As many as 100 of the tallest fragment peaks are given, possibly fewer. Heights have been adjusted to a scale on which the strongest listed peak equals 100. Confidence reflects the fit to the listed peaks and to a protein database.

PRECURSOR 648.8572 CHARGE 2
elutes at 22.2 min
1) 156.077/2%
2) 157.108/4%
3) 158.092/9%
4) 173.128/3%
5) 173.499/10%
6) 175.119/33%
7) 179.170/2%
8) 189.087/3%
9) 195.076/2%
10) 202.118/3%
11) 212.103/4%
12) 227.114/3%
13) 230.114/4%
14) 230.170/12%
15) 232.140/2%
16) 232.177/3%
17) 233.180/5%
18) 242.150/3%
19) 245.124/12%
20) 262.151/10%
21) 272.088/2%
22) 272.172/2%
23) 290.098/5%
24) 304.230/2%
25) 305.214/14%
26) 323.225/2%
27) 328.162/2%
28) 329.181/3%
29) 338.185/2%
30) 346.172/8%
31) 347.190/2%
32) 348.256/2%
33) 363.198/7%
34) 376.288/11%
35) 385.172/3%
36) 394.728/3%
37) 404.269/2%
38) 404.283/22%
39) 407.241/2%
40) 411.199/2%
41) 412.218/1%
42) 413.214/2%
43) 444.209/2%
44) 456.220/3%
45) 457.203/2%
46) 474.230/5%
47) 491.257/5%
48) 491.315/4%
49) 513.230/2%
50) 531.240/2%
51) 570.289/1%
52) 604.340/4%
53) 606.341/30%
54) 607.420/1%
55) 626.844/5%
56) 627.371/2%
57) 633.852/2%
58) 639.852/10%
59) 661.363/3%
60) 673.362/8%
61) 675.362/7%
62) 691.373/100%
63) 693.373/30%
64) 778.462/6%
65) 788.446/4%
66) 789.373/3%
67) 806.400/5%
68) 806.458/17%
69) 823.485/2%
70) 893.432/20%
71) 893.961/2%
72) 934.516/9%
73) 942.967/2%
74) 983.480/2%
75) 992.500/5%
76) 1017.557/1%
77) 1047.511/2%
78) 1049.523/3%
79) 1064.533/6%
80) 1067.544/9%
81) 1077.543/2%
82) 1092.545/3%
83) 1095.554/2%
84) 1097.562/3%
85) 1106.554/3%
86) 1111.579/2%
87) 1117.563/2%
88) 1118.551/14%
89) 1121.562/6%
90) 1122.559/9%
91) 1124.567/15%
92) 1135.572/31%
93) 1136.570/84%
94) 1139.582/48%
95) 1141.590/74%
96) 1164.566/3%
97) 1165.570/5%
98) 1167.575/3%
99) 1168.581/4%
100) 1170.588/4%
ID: [+304.2071]-VSDSLQTSR (99%)
PTMs: a TMTpro tag on the N-terminus | Chemical formula: C47[13C]7H94N14[15N]2O20 | Precursor mass error: -0.6 ppm | Matched intensity: 49% | Bond coverage: 8 of 8 | Organism: Rattus norvegicus | Observed mass: 1295.700 Da | Order not shown by the fragments: none
Explained peaks:
ion	m/z
y6	691.373
y1	175.119
b4	693.373
b3	606.341
b1	404.283
y8	893.432
b5	806.458
whole tag	305.214
y2-NH3	245.124
a1	376.288
prec-H2O(2+)	639.852
y2	262.151
b6	934.516
y1-NH3	158.092
y3-NH3	346.172
y6-H2O	673.362
b4-H2O	675.362
y3	363.198
a5	778.462
y7	806.400
y4-NH3	474.230
SDS internal	290.098
y4	491.257
y5	604.340
QT internal	230.114
y1-H2O	157.108
QT-H2O internal	212.103
b5-H2O	788.446
b2	491.315
QT-CO internal	202.118
SLQ internal	329.181
TS internal	189.087
y7-NH3	789.373
LQ internal	242.150
DSLQ internal	444.209
SDS-H2O internal	272.088
b7-H2O	1017.557

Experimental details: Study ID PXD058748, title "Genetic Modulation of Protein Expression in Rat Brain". In terms of species, the sample is from Rattus norvegicus. Experimental condition: material: whole brain. Protein cleavage by trypsin. Mass spectrometer Orbitrap Fusion, fragmentation HCD.